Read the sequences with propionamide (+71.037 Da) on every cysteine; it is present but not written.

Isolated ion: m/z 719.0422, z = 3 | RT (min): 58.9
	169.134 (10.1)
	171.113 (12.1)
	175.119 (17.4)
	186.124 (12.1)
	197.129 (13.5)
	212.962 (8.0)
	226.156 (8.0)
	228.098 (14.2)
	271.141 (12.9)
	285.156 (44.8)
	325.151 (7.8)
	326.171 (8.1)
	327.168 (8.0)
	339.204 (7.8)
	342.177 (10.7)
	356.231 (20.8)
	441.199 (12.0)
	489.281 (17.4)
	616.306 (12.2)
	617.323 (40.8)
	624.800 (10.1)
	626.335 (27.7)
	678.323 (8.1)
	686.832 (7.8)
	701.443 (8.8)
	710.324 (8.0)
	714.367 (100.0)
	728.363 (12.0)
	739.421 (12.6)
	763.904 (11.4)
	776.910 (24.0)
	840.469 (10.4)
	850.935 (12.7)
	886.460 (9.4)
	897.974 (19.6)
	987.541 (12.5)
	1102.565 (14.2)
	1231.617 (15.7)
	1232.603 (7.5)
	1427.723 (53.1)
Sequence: IGNVASSVPVEDFTIHGGLSR
Reliability: high
Molecular formula: C94H151N27O31
Precursor mass error: -1.0 ppm
Residues the ladder does not order: I1-G2, P9-V10, G17-S20
What each peak is:
169.13,int(VP-CO)
171.11,b2
175.12,y1
197.13,int(VP)
271.14,int(GNV)
285.16,b3
326.17,int(PVE)
342.18,int(GNVA)
441.20,int(PVED)
489.28,y5
616.31,y11++
626.34,y6
714.37,y13++
739.42,y7
763.90,y14++
840.47,y8
850.94,y16++
886.46,y17++
987.54,y9
1102.57,y10
1231.62,y11
1427.72,y13

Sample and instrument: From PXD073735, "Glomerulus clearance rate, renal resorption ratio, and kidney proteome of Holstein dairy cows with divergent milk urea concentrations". Species sampled: Bos taurus. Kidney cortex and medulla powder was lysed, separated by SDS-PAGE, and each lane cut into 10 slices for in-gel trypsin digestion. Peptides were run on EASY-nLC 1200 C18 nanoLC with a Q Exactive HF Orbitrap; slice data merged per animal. Recorded for this sample: strain: German Holstein; material: kidney cortex and medulla; medium: total mixed ration, 15% crude protein. For digestion, trypsin was used. The peptides were measured on Q Exactive HF.